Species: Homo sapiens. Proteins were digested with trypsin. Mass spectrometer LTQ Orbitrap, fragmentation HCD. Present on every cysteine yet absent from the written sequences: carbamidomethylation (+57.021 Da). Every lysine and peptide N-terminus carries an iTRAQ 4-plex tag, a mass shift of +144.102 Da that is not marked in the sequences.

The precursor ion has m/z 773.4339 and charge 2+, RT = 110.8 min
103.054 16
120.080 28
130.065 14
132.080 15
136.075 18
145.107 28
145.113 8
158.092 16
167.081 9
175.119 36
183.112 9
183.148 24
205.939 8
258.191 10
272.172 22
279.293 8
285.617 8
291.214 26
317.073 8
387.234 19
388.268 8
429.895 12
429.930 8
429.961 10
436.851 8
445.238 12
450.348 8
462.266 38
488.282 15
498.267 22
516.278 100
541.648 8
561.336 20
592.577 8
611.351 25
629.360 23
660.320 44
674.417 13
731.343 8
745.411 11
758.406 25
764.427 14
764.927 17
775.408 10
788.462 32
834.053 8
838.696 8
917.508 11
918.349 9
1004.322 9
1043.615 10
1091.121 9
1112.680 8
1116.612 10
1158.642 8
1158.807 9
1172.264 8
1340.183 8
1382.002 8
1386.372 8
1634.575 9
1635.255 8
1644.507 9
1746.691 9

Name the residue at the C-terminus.
Arginine, R.

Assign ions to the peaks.
y1 +R at 175.119 | y4 +SSL at 462.266 | y5 +V at 561.336 | y6 +L at 674.417 | y7 +N at 788.462 | y8 +E at 917.508 | b1 +L at 258.191 | b2 +E at 387.234 | b3 +E at 516.278 | b4 +L at 629.360 | b5 +E at 758.406 | y1-NH3 at 158.092 | y4-NH3 at 445.238 | b3-H2O at 498.267 | b4-H2O at 611.351 | a3 at 488.282 | precursor-H2O^2 at 764.427 | precursor-NH3^2 at 764.927

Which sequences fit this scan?
1) LEELENLVSSLR - confident

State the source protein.
Tenascin (TNC, P24821), residues 126 to 137.